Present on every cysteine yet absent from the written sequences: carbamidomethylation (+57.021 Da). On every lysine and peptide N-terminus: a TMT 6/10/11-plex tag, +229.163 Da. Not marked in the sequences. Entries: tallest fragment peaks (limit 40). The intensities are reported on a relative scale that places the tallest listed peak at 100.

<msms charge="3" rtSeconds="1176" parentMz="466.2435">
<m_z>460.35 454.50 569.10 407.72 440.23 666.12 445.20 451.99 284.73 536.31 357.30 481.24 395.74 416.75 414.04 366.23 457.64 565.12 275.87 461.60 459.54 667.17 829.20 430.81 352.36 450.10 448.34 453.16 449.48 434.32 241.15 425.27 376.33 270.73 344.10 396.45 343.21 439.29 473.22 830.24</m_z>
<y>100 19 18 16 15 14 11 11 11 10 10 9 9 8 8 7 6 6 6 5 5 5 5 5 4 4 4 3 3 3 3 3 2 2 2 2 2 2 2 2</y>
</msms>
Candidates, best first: {"NHSYTLYNR": "99%"}
Elemental formula: C59[13C]4H94N17[15N]O18
Theoretical neutral mass: 1395.7098 Da
Precursor mass error: -0.8 ppm
Cleavages seen: 6 of 8
Protein: Melanoma-associated antigen E1 (Magee1, Q6PCZ4)
Protein positions: 770-778
Measured neutral mass: 1395.709 Da
Interpreted peaks:
460.35 prec-H2O³⁺
407.72 b5-H2O²⁺
666.12 y5
451.99 y3
284.73 b3²⁺
357.30 b4-H2O²⁺
481.24 b2
416.75 b5²⁺
366.23 b4²⁺
565.12 y4
667.17 y5 isotope
829.20 y6
241.15 b2²⁺
344.10 b1
830.24 y6 isotope

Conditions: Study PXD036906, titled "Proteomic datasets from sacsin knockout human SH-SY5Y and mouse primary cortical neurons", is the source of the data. The sample comes from Mus musculus. The digestion used trypsin. Fragmentation: CID. MS2 resolution: low (0.5 m/z tolerance).